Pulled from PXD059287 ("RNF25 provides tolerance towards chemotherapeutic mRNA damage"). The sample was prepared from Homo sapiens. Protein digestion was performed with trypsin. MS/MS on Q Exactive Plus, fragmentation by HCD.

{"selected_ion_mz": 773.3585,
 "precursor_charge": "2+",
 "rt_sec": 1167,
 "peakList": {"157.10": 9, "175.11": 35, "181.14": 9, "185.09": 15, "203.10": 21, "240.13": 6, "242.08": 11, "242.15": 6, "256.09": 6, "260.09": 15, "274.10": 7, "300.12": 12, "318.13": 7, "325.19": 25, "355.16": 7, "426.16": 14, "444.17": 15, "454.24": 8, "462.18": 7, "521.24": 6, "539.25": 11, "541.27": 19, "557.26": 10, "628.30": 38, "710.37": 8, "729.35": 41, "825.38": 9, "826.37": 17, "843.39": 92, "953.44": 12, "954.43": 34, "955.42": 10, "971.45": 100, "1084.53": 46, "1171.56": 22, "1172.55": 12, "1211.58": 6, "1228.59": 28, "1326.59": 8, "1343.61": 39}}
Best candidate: TTDGSLQNTSSEGSR[Label:13C(6)], confident, 99%
Chemical formula: C52[13C]6H98N20O29
Precursor mass error: +0.9 ppm
Explained intensity: 89%
Backbone bonds with an ion: 12 of 14
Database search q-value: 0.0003
From protein: Isoform 1 of Fragile X messenger ribonucleoprotein 1 (FMR1, Q06787-2)
Residues: 552-566
Taxon: Homo sapiens
Observed mass: 1544.702 Da
Residues whose order the peaks leave open: G13-S14
Ion assignments: 971.45 = y9, 843.39 = y8, 1084.53 = y10, 729.35 = y7, 1343.61 = y13, 628.30 = y6, 175.11 = a2, 954.43 = y9-NH3, 1228.59 = y12, 325.19 = y3, 1171.56 = y11, 203.10 = b2, 541.27 = y5, 826.37 = y8-NH3, 185.09 = b2-H2O, 444.17 = b5-H2O, 260.09 = internal-DGS, 300.12 = b3-H2O, 953.44 = y9-H2O, 242.08 = internal-DGS-H2O, 557.26 = b6-H2O, 825.38 = y8-H2O, 181.14 = y1, 1326.59 = y13-NH3, 454.24 = y4, 274.10 = internal-TDG, 462.18 = b5, 318.13 = b3, 256.09 = internal-TDG-H2O, 242.15 = internal-LQ